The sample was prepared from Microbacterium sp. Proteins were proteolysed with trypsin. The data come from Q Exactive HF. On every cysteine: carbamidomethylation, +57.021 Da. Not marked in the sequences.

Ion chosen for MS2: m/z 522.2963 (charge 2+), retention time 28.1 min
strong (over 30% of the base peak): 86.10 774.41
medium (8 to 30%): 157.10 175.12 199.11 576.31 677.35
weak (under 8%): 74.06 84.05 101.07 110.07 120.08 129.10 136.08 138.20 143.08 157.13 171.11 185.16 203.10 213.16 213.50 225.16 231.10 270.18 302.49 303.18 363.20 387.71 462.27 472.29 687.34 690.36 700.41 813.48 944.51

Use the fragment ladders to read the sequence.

The precursor at m/z 522.2963, charge 2+, has a neutral mass of 1042.578 Da.

From the C-terminus, the y series, with water plus one proton (19.018) as its origin:
y1 175.12: +156.10 = R
y3 363.20: +188.08 = a gap consistent with G + M, or S + T
y4 462.27: +99.07 = V
y5 576.31: +114.04 = N
y6 677.35: +101.04 = T
y7 774.41: +97.06 = P
y9 944.51: +170.10 = a gap consistent with A + V, or G + L/I
From the last y ion to the intact peptide (MH+): 99.08 = V

b series, read from the N-terminus, starting from a proton (1.007):
b ion 157.10: +156.09 = a gap consistent with R, or G + V
b ion 270.18: +113.08 = L/I

Given the precursor mass, the b ion at 157.10 and the y ion at 944.51 break bonds that are 57.02 apart: G

So far the sequence reads VGLPTNV[gap 188.08]R, with masses in place of the unread parts. Any L could be I.

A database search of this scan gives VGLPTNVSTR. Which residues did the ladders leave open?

ST weighs 188.080, for the gap of 188.08.
Whole peptide: calculated 1042.577 Da, measured 1042.578.

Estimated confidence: 0.99
What each peak is:
86.10: imm L/I
774.41: y7
677.35: y6
576.31: y5
175.12: y1
157.10: b2
199.11: int. PT
129.10: a2
171.11: int. GL
363.20: y3
944.51: y9
387.71: y7++
270.18: b3
462.27: y4
74.06: imm T